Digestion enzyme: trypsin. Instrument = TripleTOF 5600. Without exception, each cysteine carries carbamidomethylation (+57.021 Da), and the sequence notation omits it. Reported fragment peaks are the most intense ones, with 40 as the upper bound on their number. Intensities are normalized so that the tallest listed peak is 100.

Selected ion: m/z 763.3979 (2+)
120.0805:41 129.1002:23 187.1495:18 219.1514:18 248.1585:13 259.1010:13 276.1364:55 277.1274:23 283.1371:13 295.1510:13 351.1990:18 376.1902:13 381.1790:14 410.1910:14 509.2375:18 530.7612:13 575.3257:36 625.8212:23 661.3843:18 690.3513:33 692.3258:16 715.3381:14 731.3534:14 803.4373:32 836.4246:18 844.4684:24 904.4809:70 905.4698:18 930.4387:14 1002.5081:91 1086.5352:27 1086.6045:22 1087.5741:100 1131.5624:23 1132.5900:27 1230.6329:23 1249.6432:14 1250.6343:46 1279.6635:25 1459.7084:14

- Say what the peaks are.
  y6 575.3257
y7 +D 690.3513
y8 +I 803.4373
y9 +T 904.4809
y11 +DI 1132.5900
y12 +F 1279.6635
b4 509.2375
a2 219.1514
imm. F 120.0805

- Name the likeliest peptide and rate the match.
  VFFDITIDGKSAGR
Reliability: 90%
Also possible: none

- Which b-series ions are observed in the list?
  b4.

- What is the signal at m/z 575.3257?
  The ion observed at m/z 575.3257 is y6. It represents the last 6 residues (GKSAGR), charge 1+.